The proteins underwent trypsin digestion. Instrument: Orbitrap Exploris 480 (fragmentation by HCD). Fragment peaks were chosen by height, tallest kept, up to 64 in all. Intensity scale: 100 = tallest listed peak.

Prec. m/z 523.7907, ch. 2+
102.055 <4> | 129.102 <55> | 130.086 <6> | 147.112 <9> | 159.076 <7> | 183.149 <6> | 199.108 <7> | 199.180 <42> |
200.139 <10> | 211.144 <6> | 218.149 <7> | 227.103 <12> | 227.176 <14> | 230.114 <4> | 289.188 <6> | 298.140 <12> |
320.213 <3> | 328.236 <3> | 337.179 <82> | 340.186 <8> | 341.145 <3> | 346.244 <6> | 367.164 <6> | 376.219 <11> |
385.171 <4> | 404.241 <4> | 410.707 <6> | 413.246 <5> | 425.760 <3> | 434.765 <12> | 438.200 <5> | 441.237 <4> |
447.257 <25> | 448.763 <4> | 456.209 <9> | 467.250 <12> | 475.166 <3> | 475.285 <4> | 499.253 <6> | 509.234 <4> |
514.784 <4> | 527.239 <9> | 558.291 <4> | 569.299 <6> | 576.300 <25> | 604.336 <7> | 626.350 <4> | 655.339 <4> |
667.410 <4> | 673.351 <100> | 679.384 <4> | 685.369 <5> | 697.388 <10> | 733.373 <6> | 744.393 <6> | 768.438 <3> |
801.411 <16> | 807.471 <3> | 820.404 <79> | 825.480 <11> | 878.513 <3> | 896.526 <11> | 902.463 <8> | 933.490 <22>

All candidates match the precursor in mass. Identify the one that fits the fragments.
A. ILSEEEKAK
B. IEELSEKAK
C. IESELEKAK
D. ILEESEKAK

Option A. Totals of matched b and y ions: 11 for A, 6 for B, 6 for C and 9 for D.

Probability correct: 0.99
Peak identities:
y1	147.112
y2	218.149
y3	346.244
y4	475.285
y5	604.336
y6	733.373
y7	820.404
y7++	410.707
y8	933.490
y8++	467.250
b2	227.176
y1-H2O	129.102
y1-NH3	130.086
y2-H2O	200.139
y3-H2O	328.236
a2	199.180
precursor-H2O++	514.784
int SEEE	475.166
immonium E	102.055